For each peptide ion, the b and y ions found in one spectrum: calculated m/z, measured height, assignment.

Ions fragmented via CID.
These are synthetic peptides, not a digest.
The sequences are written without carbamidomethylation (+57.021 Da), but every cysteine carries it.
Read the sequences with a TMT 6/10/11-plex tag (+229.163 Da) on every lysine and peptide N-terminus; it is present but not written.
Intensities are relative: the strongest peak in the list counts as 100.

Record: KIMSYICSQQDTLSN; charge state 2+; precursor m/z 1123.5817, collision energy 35
587.428 7 b1
677.310 1 y6
677.885 5 b7 2+
700.512 5 b2
721.401 3 b8 2+
785.430 10 b9 2+
831.553 9 b3
849.460 15 b10 2+
906.973 100 b11 2+
918.585 6 b4
957.497 52 b12 2+
1014.039 49 b13 2+
1052.431 2 y9
1057.555 36 b14 2+
1081.648 14 b5
1194.732 23 b6
1354.763 10 b7
1441.795 6 b8
1569.853 9 b9
1697.912 3 b10
1812.939 2 b11

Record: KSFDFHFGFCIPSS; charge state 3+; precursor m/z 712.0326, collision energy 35
290.135 11 y3
468.781 5 b4 2+
610.845 6 b6 2+
674.460 1 b2
684.379 10 b7 2+
786.424 10 b9 2+
821.529 15 b3
866.440 18 b10 2+
914.408 1 y8
922.982 100 b11 2+
936.555 2 b4

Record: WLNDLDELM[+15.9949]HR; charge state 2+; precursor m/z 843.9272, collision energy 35
416.250 12 b1
572.297 12 y4
701.340 62 y5
758.403 88 b4
816.367 12 y6
929.451 50 y7
986.514 100 b6
1115.557 25 b7
1512.735 12 b10

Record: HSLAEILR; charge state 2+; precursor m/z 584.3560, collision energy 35
175.119 20 y1
265.668 5 y4 2+
288.203 9 y2
301.187 6 y5 2+
319.695 4 b4 2+
357.729 8 y6 2+
367.229 35 b1
384.216 43 b5 2+
401.287 63 y3
440.758 35 b6 2+
454.261 20 b2
497.300 20 b7 2+
530.330 12 y4
567.345 48 b3
601.367 22 y5
638.382 17 b4
714.451 24 y6
767.425 100 b5
801.483 79 y7
880.509 44 b6
993.593 64 b7

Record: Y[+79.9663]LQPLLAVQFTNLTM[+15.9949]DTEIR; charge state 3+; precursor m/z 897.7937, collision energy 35
288.203 16 y2
317.164 1 y5 2+
390.681 2 y6 2+
417.246 23 y3
441.205 2 y7 2+
473.200 11 b1
497.747 2 y8 2+
518.293 17 y4
554.769 58 y9 2+
586.284 14 b2
605.293 8 y10 2+
633.320 37 y5
678.827 13 y11 2+
714.343 58 b3
742.856 35 y12 2+
780.356 42 y6
792.390 40 y13 2+
811.395 13 b4
827.909 11 y14 2+
881.403 100 y7
884.451 7 y15 2+
924.479 33 b5
940.993 5 y16 2+
989.519 9 y17 2+
994.487 30 y8
1037.563 70 b6
1053.549 3 y18 2+
1108.530 88 y9
1110.091 46 y19 2+
1207.669 72 b8
1209.578 42 y10
1335.728 28 b9
1356.646 18 y11
1482.796 13 b10
1484.705 20 y12
1583.773 4 y13
1654.811 1 y14
1697.886 2 b12
1810.971 5 b13

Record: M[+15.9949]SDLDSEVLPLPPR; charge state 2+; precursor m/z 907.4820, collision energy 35
369.224 15 y3
377.206 22 b1
460.782 1 y8 2+
464.238 21 b2
482.309 2 y4
504.298 8 y9 2+
561.811 17 y10 2+
579.361 39 y5
618.353 3 y11 2+
675.867 6 y12 2+
692.445 16 y6
719.383 38 y13 2+
791.514 25 y7
807.376 34 b5
894.408 1 b6
920.556 6 y8
1007.588 100 y9
1023.450 10 b7
1122.615 20 y10
1235.699 78 y11
1332.655 5 b10
1350.726 19 y12
1437.758 33 y13
1445.740 15 b11
1542.792 2 b12
1639.845 5 b13

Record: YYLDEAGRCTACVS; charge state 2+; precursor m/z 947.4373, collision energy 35
365.149 5 y3
393.234 13 b1
556.297 17 b2
599.309 6 b8 2+
669.381 12 b3
679.324 3 b9 2+
729.848 9 b10 2+
751.324 3 y13 2+
765.366 13 b11 2+
784.408 89 b4
845.382 100 b12 2+
853.365 3 y7
894.916 79 b13 2+
910.387 10 y8
913.450 26 b5
981.424 25 y9
984.488 10 b6
1041.509 5 b7
1110.467 64 y10
1197.610 4 b8
1225.494 16 y11
1338.578 11 y12
1458.688 1 b10
1501.641 16 y13
1529.726 4 b11